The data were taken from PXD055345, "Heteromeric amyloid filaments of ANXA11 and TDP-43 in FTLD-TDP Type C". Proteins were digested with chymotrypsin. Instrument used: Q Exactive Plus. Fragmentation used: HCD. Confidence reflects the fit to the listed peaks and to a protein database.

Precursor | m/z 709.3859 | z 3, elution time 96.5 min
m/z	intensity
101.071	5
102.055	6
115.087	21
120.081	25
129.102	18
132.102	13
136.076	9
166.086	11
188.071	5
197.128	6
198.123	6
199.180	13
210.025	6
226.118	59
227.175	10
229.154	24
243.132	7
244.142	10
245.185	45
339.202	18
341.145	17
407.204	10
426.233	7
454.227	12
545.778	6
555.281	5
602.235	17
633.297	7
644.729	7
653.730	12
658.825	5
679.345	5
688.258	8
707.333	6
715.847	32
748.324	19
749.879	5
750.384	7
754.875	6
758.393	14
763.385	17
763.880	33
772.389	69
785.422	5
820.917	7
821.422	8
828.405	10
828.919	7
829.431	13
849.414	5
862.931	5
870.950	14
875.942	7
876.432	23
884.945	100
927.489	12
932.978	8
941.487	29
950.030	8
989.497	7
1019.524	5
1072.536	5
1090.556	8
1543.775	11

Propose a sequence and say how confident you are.
- SRYPEDKITPENLPQILL (very strong, 99%)

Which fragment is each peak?
101.071 [Imm-Q], 102.055 [Imm-E], 132.102 [y_1+], 136.076 [Imm-Y], 198.123 [int. PQ-CO], 226.118 [int. PQ], 227.175 [y_2-H2O+], 244.142 [b_2+], 245.185 [y_2+], 339.202 [int. LPQ], 341.145 [int. PEN], 407.204 [b_3+], 454.227 [int. PENL], 545.778 [b_9++], 633.297 [b_5+], 658.825 [b_11++], 707.333 [b_12-NH3++], 715.847 [b_12++], 748.324 [b_6+], 763.385 [b_13-H2O++], 763.880 [b_13-NH3++], 772.389 [b_13++], 820.917 [b_14++], 821.422 [b_14++ M+1], 875.942 [b_15-H2O++], 884.945 [b_15++], 932.978 [b_16-NH3++], 941.487 [b_16++], 989.497 [b_8+], 1072.536 [b_9-H2O+], 1090.556 [b_9+], 1543.775 [b_13+]

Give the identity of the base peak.
m/z 884.945 corresponds to b_15++, i.e. the first 15 residues (SRYPEDKITPENLPQ), charge 2+.

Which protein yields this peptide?
Matrin-3 (MATR3, P43243), residues 126 to 143.

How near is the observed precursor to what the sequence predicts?
m/z (calc) = 709.3879; error = -2.8 ppm.